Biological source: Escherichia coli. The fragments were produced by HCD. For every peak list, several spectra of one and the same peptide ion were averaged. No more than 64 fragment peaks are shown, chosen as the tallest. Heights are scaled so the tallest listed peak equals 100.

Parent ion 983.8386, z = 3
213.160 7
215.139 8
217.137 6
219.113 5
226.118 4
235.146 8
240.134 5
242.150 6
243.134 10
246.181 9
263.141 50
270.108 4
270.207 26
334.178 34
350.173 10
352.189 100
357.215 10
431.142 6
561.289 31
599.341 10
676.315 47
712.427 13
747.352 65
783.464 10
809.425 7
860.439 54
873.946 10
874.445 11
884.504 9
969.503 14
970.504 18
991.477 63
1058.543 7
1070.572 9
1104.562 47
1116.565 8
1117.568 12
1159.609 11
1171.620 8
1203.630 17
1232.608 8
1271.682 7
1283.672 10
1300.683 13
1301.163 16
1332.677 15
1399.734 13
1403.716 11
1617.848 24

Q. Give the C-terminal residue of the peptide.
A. Lysine (K).

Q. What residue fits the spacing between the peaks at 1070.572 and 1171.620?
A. gap=101.048; residue=threonine (T); residue mass=101.048

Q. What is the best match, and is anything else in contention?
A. LEKLDIATGETVEFAEVLMIAN[Deamidated]GEEVK (very high, 99%)

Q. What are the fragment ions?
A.
213.160,internal VL
215.139,a2
219.113,internal FA
243.134,b2
246.181,y2
357.215,y3-H2O
431.142,internal N[Deamidated]GEE
561.289,y5
599.341,b5
676.315,y6
712.427,b6
747.352,y7
783.464,b7
809.425,b15++
860.439,y8
873.946,b16++
874.445,b16++ isotope
884.504,b8
991.477,y9
1070.572,b10
1104.562,y10
1171.620,b11
1203.630,y11
1332.677,y12
1399.734,b13
1403.716,y13
1617.848,b15